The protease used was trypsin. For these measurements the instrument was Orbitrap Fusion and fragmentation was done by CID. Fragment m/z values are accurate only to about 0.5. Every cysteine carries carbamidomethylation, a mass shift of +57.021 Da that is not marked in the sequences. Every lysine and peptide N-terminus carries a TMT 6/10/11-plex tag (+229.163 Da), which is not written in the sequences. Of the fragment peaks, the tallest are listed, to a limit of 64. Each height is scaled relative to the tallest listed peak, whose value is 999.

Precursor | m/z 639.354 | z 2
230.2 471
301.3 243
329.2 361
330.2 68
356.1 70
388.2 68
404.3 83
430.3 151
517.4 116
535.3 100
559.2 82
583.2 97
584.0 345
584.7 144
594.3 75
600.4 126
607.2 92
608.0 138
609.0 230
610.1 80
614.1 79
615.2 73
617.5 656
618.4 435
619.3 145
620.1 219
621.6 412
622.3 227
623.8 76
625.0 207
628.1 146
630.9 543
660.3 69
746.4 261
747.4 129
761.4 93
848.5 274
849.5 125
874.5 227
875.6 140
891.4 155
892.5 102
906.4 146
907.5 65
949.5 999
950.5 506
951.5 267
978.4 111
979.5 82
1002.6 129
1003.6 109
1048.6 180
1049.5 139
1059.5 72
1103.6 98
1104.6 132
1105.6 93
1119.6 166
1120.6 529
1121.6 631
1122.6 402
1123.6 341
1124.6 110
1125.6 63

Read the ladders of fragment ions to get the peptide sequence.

Taking the precursor at m/z 639.354 with its charge of 2+, we get a neutral mass of 1276.693 Da.

y series | from C-terminus | start H2O + H+ (19.018):
y? 404.3: +385.3 = a gap (residues unknown)
y? 660.3: +256.0 = perhaps Q + Q
y? 761.4: +101.1 = T
y? 848.5: +87.1 = S
y? 949.5: +101.0 = T
Subtracting the last y ion from MH+: 328.2 = V with the terminal +229.16

Reading from the N-terminal end, the b series starts at a proton (1.007):
b1 329.2: +328.2 = V with the terminal +229.16
b2 430.3: +101.1 = T
b3 517.4: +87.1 = S
b5 746.4: +229.0 = a gap consistent with D + N, or Q + T
b6 874.5: +128.1 = Q
b7 1002.6: +128.1 = Q
b8 1103.6: +101.0 = T
Going from the last b ion to the whole peptide (MH+ minus water): 156.1 = R

Between the cleavages of b 746.4 and y 660.3, by the precursor mass: 128.0 = Q

The peptide matched here is VTSTQQQTR; its mass is calculated as 1276.694 Da.

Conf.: 99%
Assigned peaks:
301.3,a1
329.2,b1
404.3,y3
430.3,b2
517.4,b3
600.4,b4-H2O
660.3,y5
746.4,b5
747.4,b5 isotope
761.4,y6
848.5,y7
849.5,y7 isotope
874.5,b6
875.6,b6 isotope
949.5,y8
950.5,y8 isotope
1002.6,b7
1103.6,b8